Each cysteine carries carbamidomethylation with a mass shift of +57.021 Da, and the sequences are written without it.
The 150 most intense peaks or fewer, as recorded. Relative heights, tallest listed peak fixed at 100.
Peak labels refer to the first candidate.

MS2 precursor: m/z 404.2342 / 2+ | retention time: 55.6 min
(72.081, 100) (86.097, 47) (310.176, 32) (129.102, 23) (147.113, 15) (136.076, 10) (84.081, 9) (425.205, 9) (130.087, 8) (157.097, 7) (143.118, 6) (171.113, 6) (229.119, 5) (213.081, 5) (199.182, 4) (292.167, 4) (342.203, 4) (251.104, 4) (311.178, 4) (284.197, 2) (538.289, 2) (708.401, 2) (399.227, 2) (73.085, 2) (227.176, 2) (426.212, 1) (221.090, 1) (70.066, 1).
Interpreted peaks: 72.081 = imm. V, 73.085 = imm. V iso1, 84.081 = imm. K-NH3, 86.097 = imm. L/I, 129.102 = a2, 130.087 = y1-NH3, 136.076 = imm. Y, 143.118 = internal-GL-CO, 147.113 = y1, 157.097 = b2, 171.113 = internal-GL, 199.182 = internal-LI-CO, 227.176 = internal-LI, 229.119 = internal-ID, 284.197 = internal-GLI, 292.167 = y2-H2O, 310.176 = y2, 311.178 = y2 iso1, 342.203 = internal-LID, 399.227 = internal-GLID, 425.205 = y3, 426.212 = y3 iso1, 538.289 = y4, 708.401 = y6
Proposed peptides:
  VGLIDYK, 0.99
Modified residues: none
Chemical formula: C38H62N8O11
Theoretical neutral mass: 806.4538 Da
Mass error: +0.1 ppm
Share of listed intensity explained: 97%
Bond coverage: 6 of 6
Stretches of unproven order: none

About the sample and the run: Taxonomy: Microbacterium sp. LEw-1055. Recorded for this sample: strain: Viu22. Proteins were subjected to digestion with trypsin. Instrument for these spectra: Q Exactive HF.